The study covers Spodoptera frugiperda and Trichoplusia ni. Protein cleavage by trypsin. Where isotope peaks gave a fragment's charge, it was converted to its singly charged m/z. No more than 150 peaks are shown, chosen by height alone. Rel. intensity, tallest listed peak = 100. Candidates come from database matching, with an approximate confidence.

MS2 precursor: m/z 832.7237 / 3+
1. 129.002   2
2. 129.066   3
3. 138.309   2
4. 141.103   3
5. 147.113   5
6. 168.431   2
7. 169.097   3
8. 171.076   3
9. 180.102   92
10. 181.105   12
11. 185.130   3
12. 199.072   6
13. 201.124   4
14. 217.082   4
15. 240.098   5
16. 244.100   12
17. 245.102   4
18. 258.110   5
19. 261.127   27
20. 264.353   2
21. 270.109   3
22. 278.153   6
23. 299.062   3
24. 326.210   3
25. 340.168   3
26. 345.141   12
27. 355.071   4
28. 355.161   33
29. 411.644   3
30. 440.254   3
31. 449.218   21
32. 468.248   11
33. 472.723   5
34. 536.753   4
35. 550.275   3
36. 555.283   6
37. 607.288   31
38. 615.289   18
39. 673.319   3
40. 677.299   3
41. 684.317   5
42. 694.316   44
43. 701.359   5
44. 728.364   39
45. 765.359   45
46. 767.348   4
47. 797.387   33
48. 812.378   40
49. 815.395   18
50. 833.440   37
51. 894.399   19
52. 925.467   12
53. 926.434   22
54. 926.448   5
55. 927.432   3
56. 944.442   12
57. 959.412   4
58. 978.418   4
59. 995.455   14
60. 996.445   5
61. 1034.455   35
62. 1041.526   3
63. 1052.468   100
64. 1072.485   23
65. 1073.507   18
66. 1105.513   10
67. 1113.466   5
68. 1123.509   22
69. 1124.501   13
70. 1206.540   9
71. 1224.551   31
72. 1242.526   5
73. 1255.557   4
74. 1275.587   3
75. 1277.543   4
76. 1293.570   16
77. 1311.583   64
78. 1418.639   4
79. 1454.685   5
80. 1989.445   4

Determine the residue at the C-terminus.
Lysine (K)

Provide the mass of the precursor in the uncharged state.
2495.149 Da, the result of (m/z minus 1.00728) times 3.

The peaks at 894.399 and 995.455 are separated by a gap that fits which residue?
The peaks are 101.056 apart, matching threonine (T) with residue mass 101.048.

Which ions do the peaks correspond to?
y1	147.113
y2	278.153
y4	449.218
y6	607.288
y7	694.316
y8	765.359
y9	894.399
y10	995.455
y11	1052.468
y12	1123.509
y13	1224.551
y14	1311.583
b2	261.127
b6	615.289
b7	728.364
b8	815.395
b9	944.442
b10	1072.485
y7-NH3	677.299
y10-NH3	978.418
y11-H2O	1034.455
y13-H2O	1206.540
y14-H2O	1293.570
b3-H2O	340.168
b8-H2O	797.387
b9-H2O	926.434
int(AG)	129.066
int(PA-CO)	141.103
int(PA)	169.097
int(SE-H2O)	199.072
int(LS)	201.124
int(SE)	217.082
int(EQ-H2O)	240.098
int(EQ)	258.110
int(SEQ)	345.141
int(PAAD)	355.161
int(PAADL)	468.248
b9-H2O isotope	927.432

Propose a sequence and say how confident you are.
IM[Oxidation]PAADLSEQISTAGTEASGTGNMK (confident)

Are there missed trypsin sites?
Count: 0.